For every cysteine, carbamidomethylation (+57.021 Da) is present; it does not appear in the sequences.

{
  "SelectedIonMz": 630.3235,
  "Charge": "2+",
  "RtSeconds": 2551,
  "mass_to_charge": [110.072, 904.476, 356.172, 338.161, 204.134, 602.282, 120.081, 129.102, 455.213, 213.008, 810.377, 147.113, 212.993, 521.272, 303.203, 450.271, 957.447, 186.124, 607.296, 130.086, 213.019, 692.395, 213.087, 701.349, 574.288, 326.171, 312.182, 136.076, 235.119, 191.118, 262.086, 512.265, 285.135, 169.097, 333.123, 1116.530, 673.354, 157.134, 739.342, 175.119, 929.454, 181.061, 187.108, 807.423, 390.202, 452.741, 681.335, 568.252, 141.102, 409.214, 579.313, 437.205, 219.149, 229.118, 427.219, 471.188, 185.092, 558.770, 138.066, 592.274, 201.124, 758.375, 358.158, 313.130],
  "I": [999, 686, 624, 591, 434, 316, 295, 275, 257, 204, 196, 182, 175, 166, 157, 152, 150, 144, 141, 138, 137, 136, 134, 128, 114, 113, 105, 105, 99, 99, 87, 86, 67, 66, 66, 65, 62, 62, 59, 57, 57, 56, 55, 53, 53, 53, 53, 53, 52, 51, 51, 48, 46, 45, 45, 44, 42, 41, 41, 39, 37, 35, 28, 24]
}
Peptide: AFHPDLEFVGK
Confidence: very high
Chemical formula: C60H86N14O16; Monoisotopic mass: 1258.6346 Da; Precursor mass error: -1.7 ppm; Share of listed intensity explained: 78%; Cleavages seen: 9 of 10; Neutral mass: 1258.632 Da; Residues whose order the peaks leave open: A1-F2
Interpreted peaks:
110.072 → immonium H
904.476 → y8
356.172 → b3
338.161 → b3-H2O
204.134 → y2
602.282 → PDLEF internal
120.081 → immonium F
129.102 → y1-H2O
455.213 → PDLE internal
810.377 → b7
147.113 → y1
521.272 → y9^2
303.203 → y3
450.271 → y4
957.447 → b8
186.124 → y2-H2O
130.086 → y1-NH3
692.395 → y6
213.087 → PD internal
701.349 → PDLEFV internal
326.171 → PDL internal
235.119 → HP internal
191.118 → a2
512.265 → y9-H2O^2
285.135 → FH internal
929.454 → a8
187.108 → y2-NH3
807.423 → y7
390.202 → LEF internal
452.741 → y8^2
681.335 → b6
568.252 → b5
579.313 → y5
229.118 → DL internal
185.092 → PD-CO internal
201.124 → DL-CO internal
358.158 → DLE internal

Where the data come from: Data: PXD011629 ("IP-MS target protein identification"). Sample details: material: SDS-PAGE gel band of immunoprecipitate; treatment: immunoprecipitation with monoclonal antibody; extract: antibody pull-down, in-gel digest. The proteins had been digested by trypsin. Precursors were fragmented using HCD.